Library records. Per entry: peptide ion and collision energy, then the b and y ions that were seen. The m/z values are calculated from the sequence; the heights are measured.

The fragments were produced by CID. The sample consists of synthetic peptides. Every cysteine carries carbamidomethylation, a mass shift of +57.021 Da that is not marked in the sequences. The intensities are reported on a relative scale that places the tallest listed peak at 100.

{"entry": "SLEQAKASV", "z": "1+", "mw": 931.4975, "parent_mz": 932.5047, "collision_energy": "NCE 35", "MZ": [276.155, 330.166, 404.250, 458.225, 475.287, 529.262, 603.346, 657.357, 728.394, 732.389, 815.426, 845.473], "abundance": [1, 3, 11, 6, 8, 36, 5, 15, 100, 5, 52, 1], "annotation": ["y3", "b3", "y4", "b4", "y5", "b5", "y6", "b6", "b7", "y7", "b8", "y8"]}

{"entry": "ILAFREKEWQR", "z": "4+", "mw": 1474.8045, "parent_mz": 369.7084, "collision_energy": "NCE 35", "MZ": [152.092, 175.119, 227.175, 245.132, 249.470, 286.845, 298.213, 301.195, 303.178, 309.653, 393.540, 417.219, 434.572, 438.222, 445.281, 454.914, 489.257, 494.285, 589.807, 601.382, 618.299, 625.325, 651.354, 730.425, 746.394, 875.437], "abundance": [1, 3, 5, 1, 1, 1, 14, 1, 1, 1, 2, 100, 1, 2, 1, 90, 1, 1, 2, 1, 1, 1, 1, 1, 1, 1], "annotation": ["y2(2+)", "y1", "b2", "y3(2+)", "y5(3+)", "b7(3+)", "b3", "b5(2+)", "y2", "y4(2+)", "y8(3+)", "y9(3+)", "b10(3+)", "y6(2+)", "b4", "y10(3+)", "y3", "b8(2+)", "y8(2+)", "b5", "y4", "y9(2+)", "b10(2+)", "b6", "y5", "y6"]}

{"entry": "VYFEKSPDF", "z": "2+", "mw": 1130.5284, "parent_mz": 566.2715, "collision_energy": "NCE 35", "MZ": [166.086, 263.139, 281.113, 297.150, 334.176, 377.692, 378.166, 410.207, 426.219, 435.206, 465.198, 483.732, 516.737, 539.250, 593.293, 667.345, 722.336, 754.377, 851.430, 869.404, 966.457, 1032.467], "abundance": [2, 32, 1, 1, 1, 1, 6, 6, 1, 16, 4, 5, 7, 6, 10, 3, 17, 6, 2, 100, 7, 3], "annotation": ["y1", "b2", "y2", "y5(2+)", "b5(2+)", "b6(2+)", "y3", "b3", "b7(2+)", "y7(2+)", "y4", "b8(2+)", "y8(2+)", "b4", "y5", "b5", "y6", "b6", "b7", "y7", "b8", "y8"]}

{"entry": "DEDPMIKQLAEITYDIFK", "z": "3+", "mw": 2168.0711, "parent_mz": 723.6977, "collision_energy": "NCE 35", "MZ": [245.077, 294.181, 343.181, 360.104, 393.705, 407.265, 415.192, 450.247, 457.157, 479.221, 514.769, 522.292, 535.763, 550.287, 571.282, 588.197, 635.803, 670.858, 685.356, 692.345, 701.281, 734.906, 742.869, 786.403, 791.448, 824.400, 856.968, 881.914, 899.487, 905.495, 938.456, 957.435, 963.008, 1011.990, 1027.529, 1028.530, 1070.519, 1099.567, 1141.556, 1212.651, 1270.598, 1340.710, 1383.682, 1484.730], "abundance": [5, 6, 2, 9, 5, 5, 2, 7, 6, 10, 7, 23, 12, 10, 26, 41, 58, 15, 64, 100, 36, 13, 24, 77, 6, 7, 8, 9, 39, 63, 13, 11, 22, 12, 3, 28, 7, 13, 11, 2, 8, 1, 1, 1], "annotation": ["b2", "y2", "y5(2+)", "b3", "y6(2+)", "y3", "b7(2+)", "y7(2+)", "b4", "b8(2+)", "y8(2+)", "y4", "b9(2+)", "y9(2+)", "b10(2+)", "b5", "b11(2+)", "y11(2+)", "y5", "b12(2+)", "b6", "y12(2+)", "b13(2+)", "y6", "y13(2+)", "b14(2+)", "y14(2+)", "b15(2+)", "y7", "y15(2+)", "b16(2+)", "b8", "y16(2+)", "b17(2+)", "y17(2+)", "y8", "b9", "y9", "b10", "y10", "b11", "y11", "b12", "b13"]}

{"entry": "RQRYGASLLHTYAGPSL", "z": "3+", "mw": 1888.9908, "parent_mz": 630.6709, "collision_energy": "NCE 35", "MZ": [219.134, 221.138, 285.167, 316.187, 331.180, 373.208, 410.215, 423.211, 441.268, 444.245, 466.757, 523.299, 536.295, 579.811, 591.828, 604.331, 607.309, 615.330, 642.352, 661.353, 708.356, 723.884, 732.390, 759.402, 787.913, 803.423, 819.422, 836.439, 845.415, 867.452, 879.955, 932.506, 958.499, 1045.590, 1071.583, 1158.615, 1229.652, 1286.674, 1449.737], "abundance": [2, 1, 1, 16, 1, 10, 1, 2, 2, 7, 1, 11, 1, 13, 28, 2, 6, 2, 6, 1, 3, 56, 1, 81, 100, 1, 1, 1, 4, 1, 4, 1, 3, 1, 1, 1, 1, 1, 1], "annotation": ["y2", "b3(2+)", "b2", "y3", "b5(2+)", "y4", "b7(2+)", "y8(2+)", "b3", "y5", "b8(2+)", "b9(2+)", "y10(2+)", "y11(2+)", "b10(2+)", "b4", "y6", "y12(2+)", "b11(2+)", "b5", "y7", "b12(2+)", "b6", "b13(2+)", "b14(2+)", "y15(2+)", "b7", "b15(2+)", "y8", "y16(2+)", "b16(2+)", "b8", "y9", "b9", "y10", "y11", "y12", "y13", "y14"]}

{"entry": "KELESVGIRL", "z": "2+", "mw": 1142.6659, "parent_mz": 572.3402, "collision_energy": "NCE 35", "MZ": [258.145, 279.192, 288.203, 294.155, 371.229, 372.200, 387.229, 401.287, 428.742, 443.771, 458.309, 500.271, 506.793, 508.293, 557.377, 587.304, 644.409, 686.372, 743.393, 773.452, 856.477, 886.536, 1012.579, 1015.578], "abundance": [11, 1, 9, 1, 9, 3, 1, 5, 1, 2, 47, 13, 36, 2, 20, 2, 65, 14, 3, 48, 7, 100, 1, 88], "annotation": ["b2", "y5(2+)", "y2", "b5(2+)", "b3", "b7(2+)", "y7(2+)", "y3", "b8(2+)", "y8(2+)", "y4", "b4", "b9(2+)", "y9(2+)", "y5", "b5", "y6", "b6", "b7", "y7", "b8", "y8", "b9", "y9"]}

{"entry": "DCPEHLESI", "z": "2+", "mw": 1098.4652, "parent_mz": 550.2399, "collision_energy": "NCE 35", "MZ": [219.134, 276.065, 320.113, 348.177, 364.185, 373.118, 412.711, 441.177, 461.261, 484.693, 492.726, 502.160, 598.320, 639.219, 727.362, 752.303, 824.415, 881.346, 968.378, 984.445], "abundance": [25, 33, 1, 2, 1, 1, 5, 6, 4, 47, 11, 4, 6, 5, 4, 8, 100, 66, 18, 1], "annotation": ["y2", "b2", "b5(2+)", "y3", "y6(2+)", "b3", "y7(2+)", "b7(2+)", "y4", "b8(2+)", "y8(2+)", "b4", "y5", "b5", "y6", "b6", "y7", "b7", "b8", "y8"]}